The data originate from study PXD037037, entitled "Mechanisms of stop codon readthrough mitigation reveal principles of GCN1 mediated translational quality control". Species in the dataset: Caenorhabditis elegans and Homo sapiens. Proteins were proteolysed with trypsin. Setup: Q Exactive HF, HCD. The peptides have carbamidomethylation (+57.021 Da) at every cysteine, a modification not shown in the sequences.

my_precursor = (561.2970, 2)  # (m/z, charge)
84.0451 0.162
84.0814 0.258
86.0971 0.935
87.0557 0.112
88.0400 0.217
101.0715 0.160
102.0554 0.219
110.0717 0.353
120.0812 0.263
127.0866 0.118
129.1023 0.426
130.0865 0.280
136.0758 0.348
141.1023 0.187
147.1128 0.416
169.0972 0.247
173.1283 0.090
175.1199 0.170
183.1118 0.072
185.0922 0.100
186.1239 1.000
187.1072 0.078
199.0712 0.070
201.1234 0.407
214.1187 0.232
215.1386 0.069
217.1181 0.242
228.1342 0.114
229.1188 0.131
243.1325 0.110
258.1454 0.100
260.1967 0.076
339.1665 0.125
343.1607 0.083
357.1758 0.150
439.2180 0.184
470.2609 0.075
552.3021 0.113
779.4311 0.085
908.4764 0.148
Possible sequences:
1) NVEVQLYEK, 99%
Modifications: none
Formula: C50H80N12O17
Explained intensity: 72%
Protein's organism: Caenorhabditis elegans
Precursor neutral mass: 1120.579 Da
Termini: one end was not made by the enzyme
Peak annotations: 186.1239 a(2); 86.0971 immonium L/I; 129.1023 y(1)-H2O; 147.1128 y(1); 201.1234 int(VE-CO); 136.0758 immonium Y; 130.0865 y(1)-NH3; 84.0814 immonium K-NH3; 214.1187 b(2); 102.0554 immonium E; 439.2180 y(3); 84.0451 immonium E-H2O; 101.0715 immonium Q; 357.1758 int(EVQ); 908.4764 y(7); 229.1188 int(VE); 339.1665 int(EVQ-H2O); 228.1342 int(VQ); 552.3021 y(4); 87.0557 a(1); 258.1454 y(2)-H2O; 779.4311 y(6); 343.1607 b(3); 470.2609 int(EVQL)